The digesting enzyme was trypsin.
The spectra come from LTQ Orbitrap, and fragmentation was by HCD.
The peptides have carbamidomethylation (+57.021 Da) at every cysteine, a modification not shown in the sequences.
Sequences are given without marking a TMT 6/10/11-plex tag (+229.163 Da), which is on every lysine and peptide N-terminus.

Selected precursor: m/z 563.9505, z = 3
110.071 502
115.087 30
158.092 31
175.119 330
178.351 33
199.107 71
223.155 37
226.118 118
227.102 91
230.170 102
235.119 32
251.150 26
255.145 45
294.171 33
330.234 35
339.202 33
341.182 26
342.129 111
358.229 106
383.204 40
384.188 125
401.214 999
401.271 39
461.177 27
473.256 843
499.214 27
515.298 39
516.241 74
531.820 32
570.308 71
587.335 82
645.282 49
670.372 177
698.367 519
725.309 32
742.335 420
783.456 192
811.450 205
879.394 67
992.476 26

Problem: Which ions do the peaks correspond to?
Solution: 175.119 -> y1, 401.214 -> y3, 516.241 -> y4, 645.282 -> y5, 742.335 -> y6, 879.394 -> y7, 992.476 -> y8, 358.229 -> b1, 473.256 -> b2, 570.308 -> b3, 698.367 -> b4, 811.450 -> b5, 158.092 -> y1-NH3, 383.204 -> y3-H2O, 384.188 -> y3-NH3, 499.214 -> y4-NH3, 725.309 -> y6-NH3, 330.234 -> a1, 670.372 -> a4, 783.456 -> a5, 199.107 -> int. PE-CO, 223.155 -> int. LH-CO, 226.118 -> int. PQ, 227.102 -> int. PE, 235.119 -> int. HP, 251.150 -> int. LH, 339.202 -> int. PQL, 342.129 -> int. PED, 110.071 -> imm. H, 230.170 -> intact tag

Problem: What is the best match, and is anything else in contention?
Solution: QDPQLHPEDPER
Probability: 0.99

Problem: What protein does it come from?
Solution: Large ribosomal subunit protein bL28m (MRPL28, Q13084, Homo sapiens), residues 172 to 183.

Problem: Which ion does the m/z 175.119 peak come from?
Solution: At m/z 175.119: y1, corresponding to the last residue (R), charge 1+.